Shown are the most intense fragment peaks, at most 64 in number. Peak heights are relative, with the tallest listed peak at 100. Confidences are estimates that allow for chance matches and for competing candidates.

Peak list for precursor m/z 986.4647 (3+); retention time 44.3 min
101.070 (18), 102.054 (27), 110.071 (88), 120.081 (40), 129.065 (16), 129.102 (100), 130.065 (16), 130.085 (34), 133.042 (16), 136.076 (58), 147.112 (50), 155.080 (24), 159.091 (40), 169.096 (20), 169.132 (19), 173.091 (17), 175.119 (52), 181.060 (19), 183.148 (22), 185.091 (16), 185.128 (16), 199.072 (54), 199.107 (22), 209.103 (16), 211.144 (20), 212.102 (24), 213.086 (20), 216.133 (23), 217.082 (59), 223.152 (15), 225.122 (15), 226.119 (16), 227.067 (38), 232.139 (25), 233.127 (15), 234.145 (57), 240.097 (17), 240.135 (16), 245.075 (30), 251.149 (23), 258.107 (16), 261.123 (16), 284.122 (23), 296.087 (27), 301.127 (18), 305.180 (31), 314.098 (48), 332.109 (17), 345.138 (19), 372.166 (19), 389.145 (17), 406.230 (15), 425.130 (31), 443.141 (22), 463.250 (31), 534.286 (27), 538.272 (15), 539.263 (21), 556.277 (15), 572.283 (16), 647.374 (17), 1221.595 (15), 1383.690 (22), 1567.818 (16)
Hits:
1. EDSEQWDSIYHALGSRC(cam)YIIAGTASK, probability 0.90
PTMs: carbamidomethylation on C17
Chemical formula: C128H193N35O44S
Bonds covered: 11 of 25
Neutral mass: 2956.372 Da
Order not fixed by the main ion series: E1-D2, E4-H11, A12-L13, G14-I19
Explained peaks:
mz,ion
147.112,y1
234.145,y2
305.180,y3
406.230,y4
463.250,y5
534.286,y6
647.374,y7
1383.690,y13
1567.818,y15
245.075,b2
332.109,b3
129.102,y1-H2O
130.085,y1-NH3
216.133,y2-H2O
227.067,b2-H2O
314.098,b3-H2O
443.141,b4-H2O
102.054,a1
217.082,a2
129.065,int. AG
155.080,int. TA-H2O
173.091,int. TA
185.128,int. AL
209.103,int. HA
240.097,int. EQ-H2O
258.107,int. EQ
301.127,int. YH
345.138,int. SEQ
372.166,int. YHA
389.145,int. WDS
101.070,imm. Q
110.071,imm. H
133.042,imm. C(cam)
136.076,imm. Y
159.091,imm. W

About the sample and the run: Sample details: run type: standard. The method of fragmentation was HCD. Sample: chemically synthesised peptides.